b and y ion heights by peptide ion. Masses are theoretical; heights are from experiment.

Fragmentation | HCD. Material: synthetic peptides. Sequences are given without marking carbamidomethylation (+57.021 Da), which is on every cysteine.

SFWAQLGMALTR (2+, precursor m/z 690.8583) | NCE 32
<pre>
(175.119,24) y1
(235.108,15) b2
(276.167,10) y2
(389.251,10) y3
(421.187,25) b3
(460.288,15) y4
(492.224,15) b4
(591.328,11) y5
(620.283,5) b5
(648.350,100) y6
(733.367,3) b6
(761.434,59) y7
(889.492,68) y8
(960.530,75) y9
(1146.609,25) y10
</pre>

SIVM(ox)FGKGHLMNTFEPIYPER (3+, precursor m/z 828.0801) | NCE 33
<pre>
(175.119,70) y1
(201.123,89) b2
(300.192,46) b3
(401.214,51) y3
(564.278,22) y4
(633.312,12) y10^2
(677.362,11) y5
(774.414,100) y6
(903.457,35) y7
(1050.526,34) y8
(1151.573,11) y9
(1265.616,20) y10
</pre>

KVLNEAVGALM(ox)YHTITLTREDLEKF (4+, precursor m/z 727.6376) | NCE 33
<pre>
(166.086,100) y1
(228.171,26) b2
(294.181,52) y2
(326.171,4) y5^2
(341.255,19) b3
(423.224,6) y3
(441.756,5) b9^2
(455.298,4) b4
(534.954,8) y13^3
(536.308,14) y4
(584.340,21) b5
(589.309,7) y14^3
(638.321,18) y15^3
(651.335,8) y5
(655.377,30) b6
(718.701,11) y18^3
(733.398,13) y12^2
(751.724,6) y19^3
(772.401,6) b14^2
(775.403,13) y20^3
(791.414,11) b21^3
(801.928,21) y13^2
(811.467,10) b8
(872.123,21) b23^3
(882.504,19) b9
(883.460,17) y14^2
(956.977,8) y15^2
(1037.526,8) y8
(1077.549,22) y18^2
(1127.083,9) y19^2
</pre>

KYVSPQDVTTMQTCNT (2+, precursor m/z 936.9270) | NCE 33
<pre>
(120.066,13) y1
(234.108,61) y2
(391.234,54) b3
(394.139,74) y3
(478.266,81) b4
(495.187,36) y4
(703.377,27) b6
(818.404,92) b7
(917.473,100) b8
(1018.520,52) b9
(1119.568,56) b10
(1250.609,56) b11
(1378.667,24) b12
</pre>

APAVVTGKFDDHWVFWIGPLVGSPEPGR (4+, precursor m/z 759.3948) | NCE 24
<pre>
(175.119,6) y1
(278.148,20) y5^2
(321.664,7) y6^2
(329.193,10) y3
(399.709,8) y8^2
(504.777,18) y10^2
(533.288,13) y11^2
(555.289,60) y5
(642.321,26) y6
(645.341,6) y17^3
(676.344,14) b18^3
(699.342,100) y7
(708.695,11) b19^3
(746.390,25) b20^3
(756.404,14) y14^2
(779.412,14) b21^3
(798.410,27) y8
(798.420,27) b22^3
(827.430,13) b23^3
(911.495,8) y9
(928.960,9) b16^2
(932.482,19) y25^3
(985.502,19) b17^2
(1008.547,17) y10
(1014.012,55) b18^2
(1025.021,17) y18^2
(1119.081,23) b20^2
</pre>

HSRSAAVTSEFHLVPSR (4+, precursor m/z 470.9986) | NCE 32
<pre>
(175.119,19) y1
(225.098,2) b2
(262.151,1) y2
(270.138,2) b5^2
(305.656,13) b6^2
(354.711,33) y6^2
(355.191,15) b7^2
(359.204,75) y3
(405.714,11) b8^2
(437.546,37) b12^3
(449.230,16) b9^2
(458.272,80) y4
(475.241,8) b13^3
(508.264,3) b14^3
(513.752,59) b10^2
(536.283,9) y9^2
(539.268,3) b5
(571.356,100) y5
(581.976,19) y16^3
(586.807,11) y10^2
(587.286,44) b11^2
(610.306,22) b6
(655.815,7) b12^2
(708.415,18) y6
(709.374,17) b7
(712.357,2) b13^2
(810.418,3) b15^2
(810.422,3) b8
(855.484,2) y7
(897.454,4) b9
(984.526,2) y8
(1026.496,22) b10
(1173.565,2) b11
</pre>

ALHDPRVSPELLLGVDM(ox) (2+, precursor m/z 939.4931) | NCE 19
<pre>
(166.053,6) y1
(281.080,38) y2
(322.187,13) b3
(380.149,9) y3
(437.170,27) y4
(437.214,80) b4
(550.254,30) y5
(608.328,8) b11^2
(663.338,13) y6
(664.870,28) b12^2
(721.412,26) b13^2
(749.922,67) b14^2
(789.437,7) b7
(799.457,45) b15^2
(847.433,24) y15^2
(856.970,66) b16^2
(876.469,11) b8
(1002.518,10) y9
(1102.564,4) b10
(1215.648,13) b11
(1328.732,28) b12
(1441.772,100) y13
(1498.838,8) b14
(1556.799,7) y14
(1597.906,17) b15
</pre>

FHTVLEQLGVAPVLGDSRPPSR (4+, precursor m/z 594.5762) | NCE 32
<pre>
(175.119,12) y1
(350.198,34) y6^2
(394.219,13) y11^3
(456.257,7) y4
(485.251,13) b4
(492.765,14) y9^2
(542.299,9) y10^2
(590.825,100) y11^2
(598.327,15) b11^2
(598.335,15) b5
(626.344,48) y12^2
(675.878,12) y13^2
(699.390,16) y6
(704.389,79) y14^2
(705.385,29) b20^3
(727.377,10) b6
(760.931,16) y15^2
(855.436,18) b7
(968.520,8) b8
(1025.542,18) b9
</pre>

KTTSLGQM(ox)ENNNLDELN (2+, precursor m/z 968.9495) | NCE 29
<pre>
(133.061,71) y1
(230.150,22) b2
(246.145,98) y2
(331.198,25) b3
(375.187,16) y3
(418.230,17) b4
(490.214,12) y4
(531.314,78) b5
(588.335,18) b6
(610.782,14) b11^2
(667.804,69) b12^2
(716.394,40) b7
(724.346,100) b13^2
(781.859,75) b14^2
(846.381,71) b15^2
(863.429,19) b8
(902.923,28) b16^2
(992.472,30) b9
(1106.515,29) b10
(1220.558,22) b11
(1334.600,21) b12
</pre>

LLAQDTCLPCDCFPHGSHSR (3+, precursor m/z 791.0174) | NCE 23
<pre>
(227.175,32) b2
(298.213,11) b3
(389.191,3) y7^2
(426.271,8) b4
(541.298,8) b5
(542.741,10) y9^2
(543.263,2) y5
(642.346,2) b6
(728.796,100) y12^2
(777.375,11) y7
(785.338,63) y13^2
(802.376,7) b7
(865.353,29) y14^2
(915.460,12) b8
(915.877,32) y15^2
(973.391,58) y16^2
(1037.420,20) y17^2
(1072.938,69) y18^2
(1084.474,2) y9
(1456.584,4) y12
</pre>

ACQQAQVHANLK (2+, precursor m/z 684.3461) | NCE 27
<pre>
(147.113,25) y1
(232.075,78) b2
(260.197,20) y2
(360.134,38) b3
(374.240,29) y3
(445.277,52) y4
(488.192,33) b4
(504.783,4) y9^2
(554.751,8) b10^2
(559.229,32) b5
(568.812,46) y10^2
(582.336,92) y5
(611.293,7) b11^2
(648.828,56) y11^2
(681.404,53) y6
(687.288,15) b6
(786.356,22) b7
(809.463,52) y7
(880.500,100) y8
(923.415,27) b8
(994.452,18) b9
(1008.559,63) y9
(1108.495,17) b10
(1136.617,49) y10
(1221.579,18) b11
</pre>

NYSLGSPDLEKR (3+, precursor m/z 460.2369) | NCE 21
<pre>
(152.111,1) y2^2
(175.119,1) y1
(273.174,1) y4^2
(278.114,17) b2
(303.214,3) y2
(365.146,3) b3
(379.214,9) y6^2
(422.730,5) y7^2
(432.257,1) y3
(451.241,30) y8^2
(507.783,25) y9^2
(545.341,1) y4
(551.299,100) y10^2
(632.830,9) y11^2
(660.367,1) y5
(757.420,10) y6
(844.452,1) y7
(901.474,8) y8
</pre>

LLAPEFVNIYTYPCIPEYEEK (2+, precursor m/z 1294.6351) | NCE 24
<pre>
(147.113,1) y1
(227.175,4) b2
(276.155,2) y2
(298.213,3) b3
(405.198,3) y3
(524.308,3) b5
(568.261,5) y4
(671.376,8) b6
(697.304,1) y5
(770.445,17) b7
(794.357,71) y6
(884.488,10) b8
(907.441,3) y7
(997.572,26) b9
(1032.985,1) y16^2
(1067.471,2) y8
(1146.032,55) y18^2
(1160.635,10) b10
(1164.524,100) y9
(1181.551,19) y19^2
(1261.683,8) b11
(1327.588,25) y10
(1424.746,18) b12
(1428.635,25) y11
(1591.698,43) y12
(1681.829,1) b14
(1704.783,7) y13
(1794.913,6) b15
(1818.825,17) y14
(1917.894,4) y15
</pre>